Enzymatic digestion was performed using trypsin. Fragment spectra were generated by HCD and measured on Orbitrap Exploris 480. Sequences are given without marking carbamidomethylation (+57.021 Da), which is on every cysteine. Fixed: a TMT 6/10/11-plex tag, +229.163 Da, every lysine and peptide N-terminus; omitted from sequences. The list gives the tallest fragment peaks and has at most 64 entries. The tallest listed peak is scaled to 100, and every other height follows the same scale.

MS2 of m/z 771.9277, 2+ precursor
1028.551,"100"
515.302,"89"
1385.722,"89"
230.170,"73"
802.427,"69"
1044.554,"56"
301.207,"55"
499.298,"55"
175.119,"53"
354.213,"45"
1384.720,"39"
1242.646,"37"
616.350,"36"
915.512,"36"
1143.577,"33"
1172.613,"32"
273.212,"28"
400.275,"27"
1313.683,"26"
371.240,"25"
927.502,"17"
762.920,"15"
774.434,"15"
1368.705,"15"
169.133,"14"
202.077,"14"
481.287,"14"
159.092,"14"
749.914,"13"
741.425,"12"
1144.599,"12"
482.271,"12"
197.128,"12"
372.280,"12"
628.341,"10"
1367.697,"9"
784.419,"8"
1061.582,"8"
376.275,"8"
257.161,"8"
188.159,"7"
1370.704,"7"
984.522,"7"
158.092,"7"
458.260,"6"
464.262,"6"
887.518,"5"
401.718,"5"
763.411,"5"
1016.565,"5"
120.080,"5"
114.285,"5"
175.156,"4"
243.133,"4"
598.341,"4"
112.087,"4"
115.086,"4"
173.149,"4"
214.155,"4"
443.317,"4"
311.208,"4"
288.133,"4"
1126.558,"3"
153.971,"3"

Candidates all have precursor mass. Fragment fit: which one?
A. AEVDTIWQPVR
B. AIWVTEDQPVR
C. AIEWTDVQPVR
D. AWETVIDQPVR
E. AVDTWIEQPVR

E, peptide AVDTWIEQPVR.

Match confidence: very high, 99%
Assigned peaks: imm. R-NH3 = 112.087, y1-NH3 = 158.092, imm. W = 159.092, internal PV-CO = 169.133, y1 = 175.119, internal PV = 197.128, whole tag = 230.170, internal IE = 243.133, y2-NH3 = 257.161, a1 = 273.212, internal TW = 288.133, b1 = 301.207, y3-NH3 = 354.213, y3 = 371.240, a2 = 372.280, b2 = 400.275, y4-H2O = 481.287, y4-NH3 = 482.271, y4 = 499.298, b3 = 515.302, b4-H2O = 598.341, b4 = 616.350, y5 = 628.341, y6 = 741.425, prec-H2O^2 = 762.920, prec-NH3^2 = 763.411, a5 = 774.434, b5-H2O = 784.419, b5 = 802.427, a6 = 887.518, b6 = 915.512, y7 = 927.502, a7 = 1016.565, y8 = 1028.551, b7 = 1044.554, y9-NH3 = 1126.558, y9 = 1143.577, b8 = 1172.613, y10 = 1242.646